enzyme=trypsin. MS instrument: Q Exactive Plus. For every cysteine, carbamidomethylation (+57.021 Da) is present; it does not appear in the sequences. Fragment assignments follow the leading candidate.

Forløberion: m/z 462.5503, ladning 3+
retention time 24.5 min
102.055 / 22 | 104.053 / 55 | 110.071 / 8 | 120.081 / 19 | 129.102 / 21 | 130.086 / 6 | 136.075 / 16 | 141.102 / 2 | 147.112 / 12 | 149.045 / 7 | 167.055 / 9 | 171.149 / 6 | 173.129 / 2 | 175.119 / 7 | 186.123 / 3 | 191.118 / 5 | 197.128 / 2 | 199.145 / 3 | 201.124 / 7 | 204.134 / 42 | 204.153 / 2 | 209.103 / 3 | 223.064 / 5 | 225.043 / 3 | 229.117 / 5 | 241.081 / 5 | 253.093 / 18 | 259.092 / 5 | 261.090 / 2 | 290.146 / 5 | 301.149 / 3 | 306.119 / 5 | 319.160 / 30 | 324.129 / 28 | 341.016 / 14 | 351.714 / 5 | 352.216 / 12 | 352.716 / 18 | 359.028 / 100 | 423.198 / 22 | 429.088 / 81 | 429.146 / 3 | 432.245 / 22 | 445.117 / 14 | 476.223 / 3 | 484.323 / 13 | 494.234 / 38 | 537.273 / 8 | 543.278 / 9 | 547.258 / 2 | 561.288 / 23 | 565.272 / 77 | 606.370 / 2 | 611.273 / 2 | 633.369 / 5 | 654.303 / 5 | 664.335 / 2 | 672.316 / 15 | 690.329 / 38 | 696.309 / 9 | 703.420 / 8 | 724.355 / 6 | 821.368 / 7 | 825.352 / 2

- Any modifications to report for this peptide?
  The answer is yes: deamidation on N11.

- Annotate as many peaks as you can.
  [(147.112, "y1"), (204.134, "y2"), (319.160, "y3"), (432.245, "y4"), (561.288, "y5"), (690.329, "y6"), (821.368, "y7"), (253.093, "b2"), (324.129, "b3"), (423.198, "b4"), (494.234, "b5"), (565.272, "b6"), (696.309, "b7"), (825.352, "b8"), (129.102, "y1-H2O"), (130.086, "y1-NH3"), (186.123, "y2-H2O"), (301.149, "y3-H2O"), (543.278, "y5-H2O"), (672.316, "y6-H2O"), (306.119, "b3-H2O"), (476.223, "b5-H2O"), (547.258, "b6-H2O"), (537.273, "a6"), (201.124, "int(LN[+0.9840]-CO)"), (209.103, "int(HA)"), (229.117, "int(LN[+0.9840])"), (241.081, "int(EE-H2O)"), (259.092, "int(EE)"), (261.090, "int(ME)"), (102.055, "imm(E)"), (104.053, "imm(M)"), (110.071, "imm(H)")]

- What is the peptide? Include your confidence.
  * DHAVAAMEELN[+0.9840]GK: 99%

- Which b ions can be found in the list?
  b2, b3, b4, b5, b6, b7 and b8.

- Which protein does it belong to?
  RRM domain-containing protein (NEZAVI_LOCUS9636, A0A9P0HDL2), residues 387 to 399.

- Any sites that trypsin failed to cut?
  Missed sites: 0.